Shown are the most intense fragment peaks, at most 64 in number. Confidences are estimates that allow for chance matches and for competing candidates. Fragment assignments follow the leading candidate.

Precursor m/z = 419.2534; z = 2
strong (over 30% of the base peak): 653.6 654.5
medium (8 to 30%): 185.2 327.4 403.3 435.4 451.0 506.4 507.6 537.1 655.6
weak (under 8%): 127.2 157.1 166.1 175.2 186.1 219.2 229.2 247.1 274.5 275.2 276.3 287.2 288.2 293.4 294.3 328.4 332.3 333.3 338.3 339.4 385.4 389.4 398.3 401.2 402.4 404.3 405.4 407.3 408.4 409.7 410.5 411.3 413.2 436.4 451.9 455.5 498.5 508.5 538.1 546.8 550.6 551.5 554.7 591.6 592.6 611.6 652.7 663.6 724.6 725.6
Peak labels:
288.2 y2
435.4 y3
506.4 y4
653.6 y5
327.4 y5²⁺
724.6 y6
185.2 b2
332.3 b3
403.3 b4
550.6 b5
663.6 b6
385.4 b4-H2O
410.5 p-H2O²⁺
404.3 b4 isotope
436.4 y3 isotope
551.5 b5 isotope
654.5 y5 isotope
725.6 y6 isotope
Leading candidate: LAFAFLR (confident)
Formula: C42H64N10O8 | Calculated monoisotopic mass: 836.4909 Da | Precursor mass error: +1.7 ppm | Bonds covered: 6 of 6 | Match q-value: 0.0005 | Precursor neutral mass: 836.492 Da | Order not shown by the fragments: none

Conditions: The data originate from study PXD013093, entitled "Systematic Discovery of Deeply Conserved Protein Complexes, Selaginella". The biological material was derived from Selaginella moellendorffii. The protein sample was treated with trypsin for digestion. Instrument: Orbitrap Fusion Lumos. The fragment scans are low resolution (about ±0.5 m/z).